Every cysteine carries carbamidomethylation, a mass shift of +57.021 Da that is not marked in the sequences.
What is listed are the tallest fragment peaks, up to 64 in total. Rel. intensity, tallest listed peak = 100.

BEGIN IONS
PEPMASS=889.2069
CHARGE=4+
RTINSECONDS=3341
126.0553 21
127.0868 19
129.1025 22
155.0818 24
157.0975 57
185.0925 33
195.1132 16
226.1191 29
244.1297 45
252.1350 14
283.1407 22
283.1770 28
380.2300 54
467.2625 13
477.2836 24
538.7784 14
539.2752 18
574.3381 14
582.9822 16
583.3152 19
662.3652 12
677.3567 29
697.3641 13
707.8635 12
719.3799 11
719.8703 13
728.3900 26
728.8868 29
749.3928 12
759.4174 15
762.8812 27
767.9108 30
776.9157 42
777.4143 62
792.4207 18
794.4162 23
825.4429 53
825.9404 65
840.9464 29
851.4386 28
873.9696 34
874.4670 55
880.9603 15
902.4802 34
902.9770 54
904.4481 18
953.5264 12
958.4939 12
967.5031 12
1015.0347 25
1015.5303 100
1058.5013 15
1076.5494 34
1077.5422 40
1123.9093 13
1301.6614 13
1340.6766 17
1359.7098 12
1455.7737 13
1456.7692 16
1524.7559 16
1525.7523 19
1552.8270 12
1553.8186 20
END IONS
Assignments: y_5++ 252.1350; y_7 697.3641; y_8 794.4162; y_9 851.4386; y_11 1076.5494; y_11++ 538.7784; y_15 1455.7737; y_15++ 728.3900; y_16 1552.8270; y_16++ 776.9157; y_17++ 825.4429; y_18++ 873.9696; y_18+++ 582.9822; y_19++ 902.4802; y_21++ 1015.5303; y_21+++ 677.3567; y_35+++ 1123.9093; b_2 185.0925; b_5 467.2625; b_8 749.3928; b_16 1524.7559; b_16++ 762.8812; b_19++ 904.4481; y_1-H2O 129.1025; y_2-NH3 244.1297; y_15-NH3++ 719.8703; y_20-NH3++ 958.4939; a_2 157.0975; internal PG-CO 127.0868; internal PG 155.0818; internal PP 195.1132; internal PQ 226.1191; internal PQG 283.1407; internal PGK 283.1770; internal PPGK 380.2300; internal PPGKP 477.2836; internal PPPPGK 574.3381; y_11++ isotope 539.2752; y_18+++ isotope 583.3152; y_15++ isotope 728.8868; y_16++ isotope 777.4143; y_17++ isotope 825.9404; y_18++ isotope 874.4670; y_19++ isotope 902.9770; y_15 isotope 1456.7692; b_16 isotope 1525.7523; y_16 isotope 1553.8186
Match: SPPGKPQGPPPQGGNQPQ(deam)GPPPPPGKPQGPPPQGGNK
Reliability: more likely than not
Runners-up: SPPGKPQGPPPQGGNQPQGPPPPPGKPQ(deam)GPPPQGGNK - less likely
Precursor neutral mass: 3552.798 Da

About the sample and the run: The material is from Homo sapiens. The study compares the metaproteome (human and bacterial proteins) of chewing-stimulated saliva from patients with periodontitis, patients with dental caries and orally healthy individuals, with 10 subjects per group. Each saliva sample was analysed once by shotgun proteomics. Recorded for this sample: material: stimulated saliva; extract: LysC and trypsin digest; method: nano-LC C18 reversed phase, Q Exactive HF, top12 DDA HCD. Peptides were fragmented with HCD.